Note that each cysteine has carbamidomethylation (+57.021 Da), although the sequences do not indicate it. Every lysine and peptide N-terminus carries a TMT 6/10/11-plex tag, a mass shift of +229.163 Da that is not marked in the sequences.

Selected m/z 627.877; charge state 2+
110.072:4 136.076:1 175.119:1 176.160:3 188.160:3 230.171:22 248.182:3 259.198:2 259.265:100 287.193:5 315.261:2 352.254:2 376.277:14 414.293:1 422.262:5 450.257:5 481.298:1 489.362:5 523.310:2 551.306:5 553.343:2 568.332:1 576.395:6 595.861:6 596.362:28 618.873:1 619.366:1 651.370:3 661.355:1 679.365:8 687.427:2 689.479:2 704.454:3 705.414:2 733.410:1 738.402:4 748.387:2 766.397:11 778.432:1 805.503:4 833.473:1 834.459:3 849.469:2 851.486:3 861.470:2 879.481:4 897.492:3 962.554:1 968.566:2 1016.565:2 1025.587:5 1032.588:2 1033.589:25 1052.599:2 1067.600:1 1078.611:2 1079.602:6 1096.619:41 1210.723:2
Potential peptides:
1. GYTQSIK	secure
Molecular formula: C51[13C]8H97N11[15N]2O16; Explained intensity: 32%; Bond coverage: 6 of 6; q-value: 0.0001; Source protein: Sensor histidine kinase CssS (cssS, O32193); Measured neutral mass: 1253.739 Da; Residues the ladder does not order: none
Peak labels: 136.076 = imm(Y), 230.171 = whole tag, 259.198 = a1, 287.193 = b1, 376.277 = y1, 422.262 = a2, 450.257 = b2, 489.362 = y2, 523.310 = a3, 551.306 = b3, 576.395 = y3, 618.873 = precursor-H2O(2+), 619.366 = precursor-NH3(2+), 651.370 = a4, 661.355 = b4-H2O, 679.365 = b4, 687.427 = y4-NH3, 704.454 = y4, 738.402 = a5, 748.387 = b5-H2O, 766.397 = b5, 805.503 = y5, 851.486 = a6, 861.470 = b6-H2O, 879.481 = b6, 968.566 = y6

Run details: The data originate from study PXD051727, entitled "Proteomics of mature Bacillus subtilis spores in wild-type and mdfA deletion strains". Sample: Bacillus subtilis PY79. Recorded for this sample: strain: PY79; material: mature spores; extract: high pH reversed-phase peptide fraction; fraction: 4. Cleavage enzyme: trypsin. Acquisition instrument: Orbitrap Fusion.